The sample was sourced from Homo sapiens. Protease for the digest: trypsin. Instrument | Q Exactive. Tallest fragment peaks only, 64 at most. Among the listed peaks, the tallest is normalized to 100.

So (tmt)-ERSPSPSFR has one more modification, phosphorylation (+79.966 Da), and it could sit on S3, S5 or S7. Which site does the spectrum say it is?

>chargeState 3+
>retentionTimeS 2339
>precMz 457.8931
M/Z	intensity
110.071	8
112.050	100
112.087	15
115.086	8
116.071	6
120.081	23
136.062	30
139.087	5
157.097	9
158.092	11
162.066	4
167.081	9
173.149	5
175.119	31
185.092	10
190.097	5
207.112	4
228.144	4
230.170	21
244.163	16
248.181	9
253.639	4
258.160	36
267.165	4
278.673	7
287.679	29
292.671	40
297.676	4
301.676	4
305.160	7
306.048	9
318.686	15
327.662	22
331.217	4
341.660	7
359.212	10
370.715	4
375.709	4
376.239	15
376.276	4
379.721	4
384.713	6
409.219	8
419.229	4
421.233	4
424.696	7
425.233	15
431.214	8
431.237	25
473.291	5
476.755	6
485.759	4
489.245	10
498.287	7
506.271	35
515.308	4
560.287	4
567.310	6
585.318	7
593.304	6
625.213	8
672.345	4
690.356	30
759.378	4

ion(s): b3++ at 341.660, y5 at 593.304 and y6 at 690.356 | fits: S3 | does not fit: S5. The ion evidence from y3 at 409.219, y4 at 506.271 and y6 at 690.356 matches a modified S3 and not a modification on S7. It is on S3, making the peptide (tmt)-ERS(ph)PSPSFR.

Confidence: firm, 99%
Fragment matches: {"112.087": "imm. R-NH3", "120.081": "imm. F", "157.097": "internal PS-CO", "158.092": "y1-NH3", "167.081": "internal PS-H2O", "175.119": "y1", "185.092": "internal PS", "230.170": "intact tag", "253.639": "y4++", "258.160": "b2++", "292.671": "b3-H3PO4++", "305.160": "y2-NH3", "331.217": "a1", "341.660": "b3++", "359.212": "b1", "384.713": "b5-H3PO4++", "409.219": "y3", "424.696": "b5-H2O++", "425.233": "prec-H3PO4+++", "476.755": "b7-H3PO4++", "489.245": "y4-NH3", "498.287": "b2-NH3", "506.271": "y4", "593.304": "y5", "672.345": "y6-H2O", "690.356": "y6", "759.378": "y7-H3PO4"}